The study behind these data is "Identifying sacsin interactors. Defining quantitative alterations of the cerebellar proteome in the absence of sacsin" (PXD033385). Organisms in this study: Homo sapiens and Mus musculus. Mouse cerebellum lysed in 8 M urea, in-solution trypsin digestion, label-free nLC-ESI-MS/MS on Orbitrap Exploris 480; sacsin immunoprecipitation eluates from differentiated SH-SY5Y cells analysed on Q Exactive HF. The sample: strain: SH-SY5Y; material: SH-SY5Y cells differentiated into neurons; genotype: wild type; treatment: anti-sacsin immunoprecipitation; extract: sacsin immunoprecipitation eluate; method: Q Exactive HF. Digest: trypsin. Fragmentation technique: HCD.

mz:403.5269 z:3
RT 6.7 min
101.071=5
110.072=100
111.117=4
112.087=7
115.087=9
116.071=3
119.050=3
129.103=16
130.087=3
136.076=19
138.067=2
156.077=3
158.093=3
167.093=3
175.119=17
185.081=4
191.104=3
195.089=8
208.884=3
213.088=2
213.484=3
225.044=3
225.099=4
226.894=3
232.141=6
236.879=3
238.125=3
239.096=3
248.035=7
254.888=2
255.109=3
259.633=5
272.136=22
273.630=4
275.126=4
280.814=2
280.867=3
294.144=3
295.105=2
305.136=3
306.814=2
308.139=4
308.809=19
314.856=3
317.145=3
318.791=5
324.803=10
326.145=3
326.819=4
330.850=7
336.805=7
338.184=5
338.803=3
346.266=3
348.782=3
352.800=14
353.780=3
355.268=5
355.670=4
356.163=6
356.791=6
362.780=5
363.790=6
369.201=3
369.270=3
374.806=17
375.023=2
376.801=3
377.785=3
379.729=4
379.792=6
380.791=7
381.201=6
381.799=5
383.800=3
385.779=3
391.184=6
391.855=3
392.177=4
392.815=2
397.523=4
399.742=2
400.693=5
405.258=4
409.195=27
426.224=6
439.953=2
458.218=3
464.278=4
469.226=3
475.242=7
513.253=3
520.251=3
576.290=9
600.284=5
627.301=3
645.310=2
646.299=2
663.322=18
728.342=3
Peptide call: RDHHSTHYR
Match confidence: 99%
Modified residues: none
Elemental formula: C50H73N21O15
Bonds covered: 7 of 8
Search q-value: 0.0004
Order not shown by the fragments: R1-D2
Fragment matches:
mz,ion
110.072,immonium H
112.087,immonium R-NH3
136.076,immonium Y
158.093,y1-NH3
175.119,y1
225.099,internal HS
238.125,y3^2
255.109,b2-NH3
272.136,b2
273.630,b4^2
275.126,internal HH
308.139,b5-H2O^2
317.145,b5^2
326.145,internal HST
338.184,y2
381.201,a3
391.184,b3-H2O
392.177,y6-NH3^2
397.523,prec-H2O^3
400.693,y6^2
409.195,b3
458.218,y3-NH3
469.226,y7^2
475.242,y3
576.290,y4
645.310,y5-H2O
646.299,y5-NH3
663.322,y5